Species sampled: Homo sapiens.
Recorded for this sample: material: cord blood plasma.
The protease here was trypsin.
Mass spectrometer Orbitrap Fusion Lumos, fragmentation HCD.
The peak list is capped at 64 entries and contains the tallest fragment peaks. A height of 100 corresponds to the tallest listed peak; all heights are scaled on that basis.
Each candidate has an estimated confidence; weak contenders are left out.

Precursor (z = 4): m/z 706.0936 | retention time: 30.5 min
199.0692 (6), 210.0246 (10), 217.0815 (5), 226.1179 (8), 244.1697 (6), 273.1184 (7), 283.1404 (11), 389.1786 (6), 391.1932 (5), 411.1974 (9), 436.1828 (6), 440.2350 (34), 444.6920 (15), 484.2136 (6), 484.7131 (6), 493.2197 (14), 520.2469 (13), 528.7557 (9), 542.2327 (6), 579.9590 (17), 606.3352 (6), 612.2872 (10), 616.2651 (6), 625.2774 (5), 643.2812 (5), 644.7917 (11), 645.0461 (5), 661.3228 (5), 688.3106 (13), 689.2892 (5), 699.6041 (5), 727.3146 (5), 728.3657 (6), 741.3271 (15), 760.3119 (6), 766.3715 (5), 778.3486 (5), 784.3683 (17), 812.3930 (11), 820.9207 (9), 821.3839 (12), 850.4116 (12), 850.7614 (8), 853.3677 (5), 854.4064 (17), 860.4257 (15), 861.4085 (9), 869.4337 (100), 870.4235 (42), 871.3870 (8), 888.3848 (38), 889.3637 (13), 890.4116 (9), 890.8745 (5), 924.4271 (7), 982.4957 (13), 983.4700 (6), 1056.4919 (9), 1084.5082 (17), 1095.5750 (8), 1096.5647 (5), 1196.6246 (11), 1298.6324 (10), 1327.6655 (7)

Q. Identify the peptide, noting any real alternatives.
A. SGQSEDRQPVPGQQMTLKIEGDHGAR
Match confidence: high

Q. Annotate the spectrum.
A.
- 199.0692: SE-H2O internal
- 217.0815: SE internal
- 226.1179: QP internal
- 273.1184: b3
- 283.1404: PGQ internal
- 411.1974: PGQQ internal
- 436.1828: b8-NH3²⁺
- 440.2350: y4
- 444.6920: b8²⁺
- 484.2136: b9-H2O²⁺
- 484.7131: b9-NH3²⁺
- 493.2197: b9²⁺
- 542.2327: PGQQM internal
- 579.9590: y16³⁺
- 612.2872: y6
- 643.2812: PGQQMT internal
- 728.3657: y13²⁺
- 741.3271: y7
- 760.3119: b7
- 812.3930: y15-NH3²⁺
- 820.9207: y15²⁺
- 850.4116: y23³⁺
- 854.4064: y8
- 860.4257: y16-H2O²⁺
- 869.4337: y16²⁺
- 888.3848: b8
- 982.4957: y9
- 1084.5082: b10
- 1095.5750: y10
- 1196.6246: y11
- 1327.6655: y12

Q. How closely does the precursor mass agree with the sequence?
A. The mass error is -4.3 ppm, as the calculated m/z is 706.0966.

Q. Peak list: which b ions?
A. b3, b7, b8, b9 and b10.

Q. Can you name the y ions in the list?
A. y4, y6, y7, y8, y9, y10, y11, y12, y13, y15, y16 and y23.

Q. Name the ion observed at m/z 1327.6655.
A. The peak at m/z 1327.6655 comes from y12, that is, the last 12 residues (MTLKIEGDHGAR), charge 1+.